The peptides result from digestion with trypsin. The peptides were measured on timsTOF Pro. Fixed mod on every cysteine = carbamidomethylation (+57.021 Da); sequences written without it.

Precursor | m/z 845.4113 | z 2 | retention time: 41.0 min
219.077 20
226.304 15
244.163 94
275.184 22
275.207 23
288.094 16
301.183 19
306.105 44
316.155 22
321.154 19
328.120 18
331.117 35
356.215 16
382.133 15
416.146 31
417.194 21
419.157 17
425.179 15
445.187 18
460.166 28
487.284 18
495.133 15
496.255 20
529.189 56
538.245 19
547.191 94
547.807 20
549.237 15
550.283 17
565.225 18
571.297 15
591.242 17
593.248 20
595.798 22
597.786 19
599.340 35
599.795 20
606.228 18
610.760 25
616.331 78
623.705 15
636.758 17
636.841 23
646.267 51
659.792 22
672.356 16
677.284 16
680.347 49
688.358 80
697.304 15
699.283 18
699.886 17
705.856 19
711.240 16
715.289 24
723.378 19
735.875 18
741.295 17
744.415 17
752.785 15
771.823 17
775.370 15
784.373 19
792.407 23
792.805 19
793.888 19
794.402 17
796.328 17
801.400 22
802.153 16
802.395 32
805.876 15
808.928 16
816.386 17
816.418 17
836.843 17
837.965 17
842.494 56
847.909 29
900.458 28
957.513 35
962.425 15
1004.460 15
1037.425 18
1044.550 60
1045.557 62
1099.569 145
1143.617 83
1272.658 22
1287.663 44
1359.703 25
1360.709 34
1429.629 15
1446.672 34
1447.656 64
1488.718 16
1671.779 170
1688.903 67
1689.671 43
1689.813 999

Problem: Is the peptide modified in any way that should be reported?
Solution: No, none.

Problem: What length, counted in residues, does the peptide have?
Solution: 15 residues in total.

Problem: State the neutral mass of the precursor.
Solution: (m/z − 1.00728) × 2 = 1688.808 Da.

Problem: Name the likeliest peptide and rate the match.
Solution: NSESEVSDLIEKDPK, firm

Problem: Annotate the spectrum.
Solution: 244.163 [y2]; 487.284 [y4]; 616.331 [y5]; 842.494 [y7]; 957.513 [y8]; 1044.550 [y9]; 1143.617 [y10]; 1272.658 [y11]; 636.841 [y11++]; 1359.703 [y12]; 680.347 [y12++]; 1488.718 [y13]; 331.117 [b3]; 547.191 [b5]; 646.267 [b6]; 1446.672 [b13]; 735.875 [y13-H2O++]; 529.189 [b5-H2O]; 715.289 [b7-H2O]; 1429.629 [b13-NH3]; 1689.813 [precursor]; 356.215 [int(LIE)]; 445.187 [int(ESEV)]; 1045.557 [y9 13C]; 1360.709 [y12 13C]